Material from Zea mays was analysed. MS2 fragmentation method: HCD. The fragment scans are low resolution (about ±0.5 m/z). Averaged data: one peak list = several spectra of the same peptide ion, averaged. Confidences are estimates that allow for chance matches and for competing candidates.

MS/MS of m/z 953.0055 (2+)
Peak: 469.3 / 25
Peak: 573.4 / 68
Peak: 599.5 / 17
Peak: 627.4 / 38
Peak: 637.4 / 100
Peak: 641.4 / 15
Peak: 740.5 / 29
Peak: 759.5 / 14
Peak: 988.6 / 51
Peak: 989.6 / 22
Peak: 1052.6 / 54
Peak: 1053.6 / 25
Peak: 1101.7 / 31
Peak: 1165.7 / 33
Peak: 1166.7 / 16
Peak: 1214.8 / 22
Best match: GVDEILLISVNDPFVM[+15.9949]K - fairly high
Modified residues: oxidation on M16 | Formula: C86H141N19O27S | Calculated monoisotopic mass: 1903.9965 Da | Matched intensity: 56% | Backbone bonds with an ion: 4 of 16
Peak assignments: 637.4: y5 | 1052.6: y9 | 1165.7: y10 | 627.4: b6 | 740.5: b7 | 599.5: a6 | 1053.6: y9 iso1 | 1166.7: y10 iso1